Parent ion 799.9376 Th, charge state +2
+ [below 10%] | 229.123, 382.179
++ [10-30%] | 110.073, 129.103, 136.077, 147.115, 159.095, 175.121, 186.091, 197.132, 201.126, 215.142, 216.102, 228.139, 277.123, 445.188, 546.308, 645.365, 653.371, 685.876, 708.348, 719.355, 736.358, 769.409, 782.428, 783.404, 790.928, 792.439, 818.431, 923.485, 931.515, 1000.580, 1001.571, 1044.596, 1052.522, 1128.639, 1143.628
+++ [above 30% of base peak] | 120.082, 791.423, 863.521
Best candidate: EVNGAGAHPLFAFLR (very likely, 90%)
Mods: none; Chemical formula: C74H111N21O19; Error: +15.1 ppm; Intensity explained: 49%; Cleavages seen: 5 of 14; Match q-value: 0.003; From protein: Glutathione peroxidase 1 (GPX1, P07203); Residues: 116-130; Organism: Homo sapiens; Termini: one end was not made by the enzyme; Order not shown by the fragments: E1-V2, N3-A5, G6-A7, P9-L14
Peaks accounted for: y1 +R = 175.121, y7 = 863.521, y8 +H = 1000.580, y10 +GA = 1128.639, y13(2+) +NGA = 685.876, b2 +EV = 229.123, b4-H2O = 382.179, a2 = 201.126, precursor-H2O(2+) = 790.928, precursor-NH3(2+) = 791.423, internal GAG = 186.091, H immonium = 110.073, F immonium = 120.082

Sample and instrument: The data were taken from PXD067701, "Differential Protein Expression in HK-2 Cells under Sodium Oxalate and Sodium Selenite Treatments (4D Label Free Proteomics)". The biological source of the sample is Homo sapiens. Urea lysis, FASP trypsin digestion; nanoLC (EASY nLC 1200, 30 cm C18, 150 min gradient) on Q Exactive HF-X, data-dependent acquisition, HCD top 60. Proteolysis: trypsin. The method of fragmentation was HCD.